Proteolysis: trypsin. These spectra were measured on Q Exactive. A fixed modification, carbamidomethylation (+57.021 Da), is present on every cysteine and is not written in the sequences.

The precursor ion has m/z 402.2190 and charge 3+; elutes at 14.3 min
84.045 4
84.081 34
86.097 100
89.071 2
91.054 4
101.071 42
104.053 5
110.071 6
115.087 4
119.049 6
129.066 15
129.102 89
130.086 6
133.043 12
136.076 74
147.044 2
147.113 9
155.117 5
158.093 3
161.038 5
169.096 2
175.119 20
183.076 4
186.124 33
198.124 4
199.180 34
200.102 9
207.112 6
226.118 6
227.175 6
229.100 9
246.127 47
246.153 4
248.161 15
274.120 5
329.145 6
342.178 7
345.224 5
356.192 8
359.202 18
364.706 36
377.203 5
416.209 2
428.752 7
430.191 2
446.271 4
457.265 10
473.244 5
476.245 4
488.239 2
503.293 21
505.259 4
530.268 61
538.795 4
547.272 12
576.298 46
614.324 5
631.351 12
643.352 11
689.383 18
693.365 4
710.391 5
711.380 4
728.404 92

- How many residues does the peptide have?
  Residues: 12.

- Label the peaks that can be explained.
  175.119 (y1 +R), 246.153 (y2 +A), 345.224 (y3 +V), 446.271 (y4 +T), 503.293 (y5 +G), 631.351 (y6 +Q), 728.404 (y7 +P), 364.706 (y7^2), 428.752 (y8^2 +K), 457.265 (y9^2 +G), 538.795 (y10^2 +Y), 129.066 (b2 +GA), 158.093 (y1-NH3), 614.324 (y6-NH3), 710.391 (y7-H2O), 711.380 (y7-NH3), 356.192 (y7-NH3^2), 274.120 (b3-H2O), 101.071 (a2), 84.045 (imm(Q-NH3)), 84.081 (imm(K-NH3)), 136.076 (imm(Y))

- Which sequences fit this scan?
  GAYGKPQGTVAR
Confidence: high, 99%
Another precursor seems to contribute: CLGNPSR/2 at m/z 402.20, with 359.202 (y3), 473.244 (y4), 530.268 (y5), 643.352 (y6)